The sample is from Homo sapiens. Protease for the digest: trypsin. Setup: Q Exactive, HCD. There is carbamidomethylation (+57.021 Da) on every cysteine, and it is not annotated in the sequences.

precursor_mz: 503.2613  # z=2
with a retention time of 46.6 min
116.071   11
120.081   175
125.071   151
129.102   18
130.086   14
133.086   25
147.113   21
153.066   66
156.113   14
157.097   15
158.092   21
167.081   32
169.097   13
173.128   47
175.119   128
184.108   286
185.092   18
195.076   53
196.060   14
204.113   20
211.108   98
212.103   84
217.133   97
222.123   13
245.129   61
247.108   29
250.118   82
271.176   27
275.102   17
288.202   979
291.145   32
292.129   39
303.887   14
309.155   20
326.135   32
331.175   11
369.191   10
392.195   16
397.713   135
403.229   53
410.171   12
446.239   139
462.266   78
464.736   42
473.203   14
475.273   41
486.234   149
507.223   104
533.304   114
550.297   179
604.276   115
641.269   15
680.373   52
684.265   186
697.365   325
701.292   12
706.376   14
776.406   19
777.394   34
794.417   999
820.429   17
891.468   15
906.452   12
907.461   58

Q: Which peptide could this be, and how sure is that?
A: NPPFFDIR (confidence 99%)

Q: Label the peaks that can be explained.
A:
mz,ion
794.42,y6
288.20,y2
697.37,y5
184.11,a2
550.30,y4
120.08,F immonium
446.24,y7++
397.71,y6++
175.12,y1
604.28,internal PPFFD
507.22,internal PFFD
217.13,internal PF-CO
212.10,b2
245.13,internal PF
403.23,y3
195.08,b2-NH3
292.13,b3-NH3
777.39,y6-NH3
291.15,b3-H2O
271.18,y2-NH3
158.09,y1-NH3
309.16,b3
776.41,y6-H2O
392.20,internal PFF
891.47,y7
410.17,internal FFD
701.29,b6-NH3